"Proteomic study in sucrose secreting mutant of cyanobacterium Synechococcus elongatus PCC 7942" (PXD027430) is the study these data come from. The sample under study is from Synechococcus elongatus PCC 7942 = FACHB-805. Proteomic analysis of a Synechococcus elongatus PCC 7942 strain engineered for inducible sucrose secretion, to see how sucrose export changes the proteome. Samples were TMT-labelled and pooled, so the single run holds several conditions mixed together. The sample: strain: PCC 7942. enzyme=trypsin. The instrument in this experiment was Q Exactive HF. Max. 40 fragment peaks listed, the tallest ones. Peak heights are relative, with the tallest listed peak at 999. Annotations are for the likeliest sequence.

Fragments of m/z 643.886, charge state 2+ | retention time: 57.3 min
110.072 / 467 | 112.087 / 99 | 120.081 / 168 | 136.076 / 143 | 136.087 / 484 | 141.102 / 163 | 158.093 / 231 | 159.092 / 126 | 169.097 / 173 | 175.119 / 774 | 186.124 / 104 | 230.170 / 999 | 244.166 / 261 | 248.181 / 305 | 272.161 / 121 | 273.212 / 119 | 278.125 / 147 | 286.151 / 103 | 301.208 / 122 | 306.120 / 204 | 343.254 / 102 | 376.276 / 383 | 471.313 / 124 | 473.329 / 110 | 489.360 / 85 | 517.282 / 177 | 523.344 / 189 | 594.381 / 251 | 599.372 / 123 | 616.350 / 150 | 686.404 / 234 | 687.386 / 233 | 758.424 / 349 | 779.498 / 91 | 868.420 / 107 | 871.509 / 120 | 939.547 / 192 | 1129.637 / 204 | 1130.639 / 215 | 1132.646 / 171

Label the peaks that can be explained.
112.087 = imm R-NH3, 158.093 = y1-NH3, 175.119 = y1, 230.170 = intact tag, 273.212 = a1, 286.151 = y2-NH3, 301.208 = b1, 517.282 = b3, 616.350 = b4, 687.386 = b5, 758.424 = b6, 871.509 = b7

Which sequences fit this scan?
#1 [TMT6plex]-ASEVAALLQR 0.99

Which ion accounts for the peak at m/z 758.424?
The ion observed at m/z 758.424 is b6. It represents the first 6 residues (ASEVAA), charge 1+.

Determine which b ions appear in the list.
b1, b3, b4, b5, b6 and b7.